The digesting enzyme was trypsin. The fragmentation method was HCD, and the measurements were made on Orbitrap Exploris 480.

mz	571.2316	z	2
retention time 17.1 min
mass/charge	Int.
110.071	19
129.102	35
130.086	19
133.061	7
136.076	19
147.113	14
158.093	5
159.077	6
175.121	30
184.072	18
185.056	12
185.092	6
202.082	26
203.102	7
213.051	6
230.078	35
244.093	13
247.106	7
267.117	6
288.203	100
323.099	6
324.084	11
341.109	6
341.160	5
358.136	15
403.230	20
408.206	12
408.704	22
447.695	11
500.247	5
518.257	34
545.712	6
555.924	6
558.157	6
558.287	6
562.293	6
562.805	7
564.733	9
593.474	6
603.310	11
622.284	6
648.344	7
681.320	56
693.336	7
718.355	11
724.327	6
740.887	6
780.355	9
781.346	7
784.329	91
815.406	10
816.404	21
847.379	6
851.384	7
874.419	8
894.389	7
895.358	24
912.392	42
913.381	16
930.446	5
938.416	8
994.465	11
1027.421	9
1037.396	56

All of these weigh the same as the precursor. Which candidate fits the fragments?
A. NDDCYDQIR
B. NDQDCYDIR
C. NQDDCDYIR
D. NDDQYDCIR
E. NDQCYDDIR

E
b and y ions matched: 5 for A, 8 for B, 5 for C, 5 for D and 11 for E.

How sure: confident
Ion assignments: imm. Y (136.076), y(1)-NH3 (158.093), y(1) (175.121), a(2) (202.082), b(2)-NH3 (213.051), b(2) (230.078), int DQ (244.093), y(2) (288.203), b(3)-NH3 (341.109), y(5)^2 (341.160), b(3) (358.136), y(3) (403.230), y(7)-H2O^2 (447.695), y(4)-H2O (500.247), y(4) (518.257), y(5) (681.320), y(6) (784.329), y(7)-NH3 (895.358), y(7) (912.392), y(8) (1027.421)